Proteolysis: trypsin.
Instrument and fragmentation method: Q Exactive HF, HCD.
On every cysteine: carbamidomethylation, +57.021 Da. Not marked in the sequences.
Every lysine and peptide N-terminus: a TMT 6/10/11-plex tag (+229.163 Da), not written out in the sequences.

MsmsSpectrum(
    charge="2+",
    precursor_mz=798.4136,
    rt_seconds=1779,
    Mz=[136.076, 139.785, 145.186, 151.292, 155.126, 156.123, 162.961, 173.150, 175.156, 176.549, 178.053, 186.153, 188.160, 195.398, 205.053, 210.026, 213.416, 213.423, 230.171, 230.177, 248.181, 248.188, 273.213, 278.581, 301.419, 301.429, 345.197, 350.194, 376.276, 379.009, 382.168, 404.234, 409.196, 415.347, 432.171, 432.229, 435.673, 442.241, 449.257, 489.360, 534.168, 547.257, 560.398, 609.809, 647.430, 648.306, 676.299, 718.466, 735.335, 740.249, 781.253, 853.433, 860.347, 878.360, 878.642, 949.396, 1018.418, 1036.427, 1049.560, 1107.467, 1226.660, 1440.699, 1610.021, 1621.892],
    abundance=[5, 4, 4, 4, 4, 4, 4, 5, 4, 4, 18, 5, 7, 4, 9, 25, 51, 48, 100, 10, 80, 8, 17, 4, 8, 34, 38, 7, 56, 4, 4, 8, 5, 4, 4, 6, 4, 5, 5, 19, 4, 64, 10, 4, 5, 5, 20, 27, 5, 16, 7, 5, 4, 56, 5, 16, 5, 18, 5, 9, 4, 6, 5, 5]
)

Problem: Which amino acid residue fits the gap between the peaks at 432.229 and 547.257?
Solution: Gap of 115.028 observed, consistent with residue mass 115.027 for aspartate (D).

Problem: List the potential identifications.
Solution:
1. DSDESDASALK 99%

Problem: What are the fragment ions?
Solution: 230.171 -> tag ion; 547.257 -> b3; 376.276 -> y1; 878.360 -> b6; 345.197 -> b1; 718.466 -> y5; 676.299 -> b4; 489.360 -> y2; 1036.427 -> b8; 949.396 -> b7; 560.398 -> y3; 1107.467 -> b9; 404.234 -> a2; 432.229 -> b2; 648.306 -> a4; 647.430 -> y4; 1018.418 -> b8-H2O; 1049.560 -> y8; 860.347 -> b6-H2O

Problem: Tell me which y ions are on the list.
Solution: y1, y2, y3, y4, y5 and y8.

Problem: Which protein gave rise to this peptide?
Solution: Dedicator of cytokinesis protein 11 (Dock11, A2AF47), residues 672 to 682.

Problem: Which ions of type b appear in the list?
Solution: b1, b2, b3, b4, b6, b7, b8 and b9.

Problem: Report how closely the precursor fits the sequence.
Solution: From the calculated m/z, 798.4119, an error of +2.2 ppm follows.